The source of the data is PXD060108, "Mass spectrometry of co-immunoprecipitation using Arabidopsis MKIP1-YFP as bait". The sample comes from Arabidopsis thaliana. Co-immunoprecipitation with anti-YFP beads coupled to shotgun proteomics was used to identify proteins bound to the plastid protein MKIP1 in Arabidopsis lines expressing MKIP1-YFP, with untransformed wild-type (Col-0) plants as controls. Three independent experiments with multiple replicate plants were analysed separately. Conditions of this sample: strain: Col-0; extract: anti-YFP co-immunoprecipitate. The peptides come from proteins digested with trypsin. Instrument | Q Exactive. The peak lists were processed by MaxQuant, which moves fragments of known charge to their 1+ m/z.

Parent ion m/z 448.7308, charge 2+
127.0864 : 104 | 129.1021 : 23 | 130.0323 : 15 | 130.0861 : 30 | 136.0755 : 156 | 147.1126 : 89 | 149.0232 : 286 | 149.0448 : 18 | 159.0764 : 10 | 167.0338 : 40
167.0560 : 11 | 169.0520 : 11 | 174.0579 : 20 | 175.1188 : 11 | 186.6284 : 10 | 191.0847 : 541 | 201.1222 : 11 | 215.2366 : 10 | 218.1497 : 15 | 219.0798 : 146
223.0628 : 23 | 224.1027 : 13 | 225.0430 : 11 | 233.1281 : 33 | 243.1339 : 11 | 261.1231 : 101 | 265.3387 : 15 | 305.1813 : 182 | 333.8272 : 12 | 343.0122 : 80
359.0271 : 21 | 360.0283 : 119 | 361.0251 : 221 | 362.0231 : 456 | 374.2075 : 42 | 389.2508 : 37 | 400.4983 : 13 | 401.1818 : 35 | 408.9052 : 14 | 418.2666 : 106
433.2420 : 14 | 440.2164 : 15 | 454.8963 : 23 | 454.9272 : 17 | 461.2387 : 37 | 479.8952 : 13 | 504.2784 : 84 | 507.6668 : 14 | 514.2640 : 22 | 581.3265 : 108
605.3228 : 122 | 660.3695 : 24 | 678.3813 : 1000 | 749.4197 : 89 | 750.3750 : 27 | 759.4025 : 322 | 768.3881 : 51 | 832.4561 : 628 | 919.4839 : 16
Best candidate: M(ox)APYISAK
Confidence in the match: high
Next best: -
Mods: oxidation on M1
Elemental formula: C40H65N9O12S
Matched intensity: 48%
Backbone bonds with an ion: 7 of 7
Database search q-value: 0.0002
Fragment assignments: 147.1126 = y1 +K, 218.1497 = y2 +A, 305.1813 = y3 +S, 418.2666 = y4 +I, 581.3265 = y5 +Y, 678.3813 = y6 +P, 749.4197 = y7 +A, 219.0798 = b2 +M(ox)A, 129.1021 = y1-H2O, 130.0861 = y1-NH3, 201.1222 = y2-NH3, 660.3695 = y6-H2O, 191.0847 = a2, 440.2164 = prec-NH3 2+, 159.0764 = int(SA), 233.1281 = int(PY-CO), 261.1231 = int(PY), 374.2075 = int(PYI), 461.2387 = int(PYIS), 136.0755 = Imm-Y